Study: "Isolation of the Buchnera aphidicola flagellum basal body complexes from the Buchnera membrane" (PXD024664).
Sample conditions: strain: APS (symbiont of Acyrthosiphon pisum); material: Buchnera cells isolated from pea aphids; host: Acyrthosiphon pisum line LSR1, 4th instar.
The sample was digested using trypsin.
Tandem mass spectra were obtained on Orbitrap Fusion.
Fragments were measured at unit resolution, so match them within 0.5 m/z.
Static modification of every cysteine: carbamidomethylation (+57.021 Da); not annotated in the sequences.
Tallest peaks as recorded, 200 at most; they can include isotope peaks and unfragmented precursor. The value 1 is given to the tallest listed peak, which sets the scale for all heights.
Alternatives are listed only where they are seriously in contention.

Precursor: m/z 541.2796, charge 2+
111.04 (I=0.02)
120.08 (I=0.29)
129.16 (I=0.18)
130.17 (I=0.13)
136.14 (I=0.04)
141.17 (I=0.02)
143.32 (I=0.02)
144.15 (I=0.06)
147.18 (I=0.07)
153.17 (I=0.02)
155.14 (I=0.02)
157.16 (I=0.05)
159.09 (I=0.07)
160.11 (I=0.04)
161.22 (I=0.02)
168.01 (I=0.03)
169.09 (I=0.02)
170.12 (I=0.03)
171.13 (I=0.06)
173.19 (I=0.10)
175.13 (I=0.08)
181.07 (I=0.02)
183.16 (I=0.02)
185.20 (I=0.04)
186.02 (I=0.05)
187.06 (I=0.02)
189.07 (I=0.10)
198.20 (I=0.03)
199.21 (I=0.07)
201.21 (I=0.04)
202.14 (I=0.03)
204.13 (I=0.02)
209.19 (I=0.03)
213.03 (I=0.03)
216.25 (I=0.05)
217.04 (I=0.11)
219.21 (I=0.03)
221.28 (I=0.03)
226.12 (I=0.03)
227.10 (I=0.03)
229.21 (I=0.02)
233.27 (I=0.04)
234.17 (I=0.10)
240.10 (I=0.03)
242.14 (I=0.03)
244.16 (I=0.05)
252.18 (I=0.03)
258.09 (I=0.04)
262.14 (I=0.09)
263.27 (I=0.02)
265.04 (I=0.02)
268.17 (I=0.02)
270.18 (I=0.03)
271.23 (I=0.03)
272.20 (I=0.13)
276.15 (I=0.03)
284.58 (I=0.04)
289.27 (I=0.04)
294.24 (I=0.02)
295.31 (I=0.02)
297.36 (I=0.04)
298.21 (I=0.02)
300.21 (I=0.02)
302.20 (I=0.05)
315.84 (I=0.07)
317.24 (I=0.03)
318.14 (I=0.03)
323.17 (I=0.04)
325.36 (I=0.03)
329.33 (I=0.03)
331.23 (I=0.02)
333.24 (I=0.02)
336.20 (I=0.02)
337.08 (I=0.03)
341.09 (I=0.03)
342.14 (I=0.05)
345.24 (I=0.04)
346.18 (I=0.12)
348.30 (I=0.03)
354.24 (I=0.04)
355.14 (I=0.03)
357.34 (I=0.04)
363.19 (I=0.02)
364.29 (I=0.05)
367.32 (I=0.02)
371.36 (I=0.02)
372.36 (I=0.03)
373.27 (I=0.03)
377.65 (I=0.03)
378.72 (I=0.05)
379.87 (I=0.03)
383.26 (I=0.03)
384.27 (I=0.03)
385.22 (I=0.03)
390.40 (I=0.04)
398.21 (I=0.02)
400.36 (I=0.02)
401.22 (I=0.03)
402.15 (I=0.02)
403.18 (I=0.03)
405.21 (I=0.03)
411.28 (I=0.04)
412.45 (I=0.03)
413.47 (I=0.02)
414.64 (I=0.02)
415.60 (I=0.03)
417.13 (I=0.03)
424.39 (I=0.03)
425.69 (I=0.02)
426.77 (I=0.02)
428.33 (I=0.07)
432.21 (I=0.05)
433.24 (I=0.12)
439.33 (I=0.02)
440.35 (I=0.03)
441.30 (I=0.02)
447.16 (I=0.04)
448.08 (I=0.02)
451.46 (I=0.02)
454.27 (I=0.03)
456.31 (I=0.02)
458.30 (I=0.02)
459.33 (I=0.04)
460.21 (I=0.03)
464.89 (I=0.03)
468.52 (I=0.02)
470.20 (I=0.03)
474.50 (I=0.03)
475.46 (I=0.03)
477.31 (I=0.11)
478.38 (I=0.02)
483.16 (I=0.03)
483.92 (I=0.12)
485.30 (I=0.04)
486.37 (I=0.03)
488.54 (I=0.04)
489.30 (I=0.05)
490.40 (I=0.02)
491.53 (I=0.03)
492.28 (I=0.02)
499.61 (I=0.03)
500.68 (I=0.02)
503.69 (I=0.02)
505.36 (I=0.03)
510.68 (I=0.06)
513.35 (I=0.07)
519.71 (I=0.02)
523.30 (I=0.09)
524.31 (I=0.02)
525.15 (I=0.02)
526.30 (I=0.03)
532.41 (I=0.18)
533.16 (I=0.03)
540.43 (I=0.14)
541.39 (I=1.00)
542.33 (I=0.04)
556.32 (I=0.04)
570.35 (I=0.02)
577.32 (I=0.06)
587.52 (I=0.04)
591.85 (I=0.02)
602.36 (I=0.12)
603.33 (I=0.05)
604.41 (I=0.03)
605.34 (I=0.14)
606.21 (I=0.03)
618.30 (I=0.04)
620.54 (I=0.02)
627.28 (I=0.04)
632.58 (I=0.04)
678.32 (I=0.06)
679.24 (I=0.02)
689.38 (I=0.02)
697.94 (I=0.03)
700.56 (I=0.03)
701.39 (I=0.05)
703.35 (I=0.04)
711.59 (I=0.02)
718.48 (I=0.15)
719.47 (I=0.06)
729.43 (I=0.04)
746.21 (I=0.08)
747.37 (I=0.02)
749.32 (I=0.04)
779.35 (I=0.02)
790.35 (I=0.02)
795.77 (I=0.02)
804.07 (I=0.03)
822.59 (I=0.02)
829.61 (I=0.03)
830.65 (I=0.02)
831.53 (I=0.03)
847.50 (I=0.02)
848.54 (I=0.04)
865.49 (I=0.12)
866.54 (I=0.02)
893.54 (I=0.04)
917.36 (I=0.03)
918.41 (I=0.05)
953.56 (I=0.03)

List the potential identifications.
DTFIKNESK [secure]

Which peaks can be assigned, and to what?
120.08 = immonium F; 129.16 = y1-18; 147.18 = y1; 189.07 = a2; 217.04 = b2; 234.17 = y2; 336.20 = a3; 346.18 = b3-18; 363.19 = y3; 433.24 = y7^2+; 477.31 = y4; 478.38 = y4 isotope; 483.92 = y8^2+; 532.41 = parent-18^2+; 605.34 = y5; 606.21 = y5 isotope; 718.48 = y6; 865.49 = y7; 866.54 = y7 isotope; 918.41 = b8-17

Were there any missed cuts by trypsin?
1 in total, after K5.

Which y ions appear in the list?
y1, y2, y3, y4, y5, y6, y7 and y8.

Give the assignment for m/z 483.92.
m/z 483.92 is assigned as y8^2+, that is, the last 8 residues (TFIKNESK), charge 2+.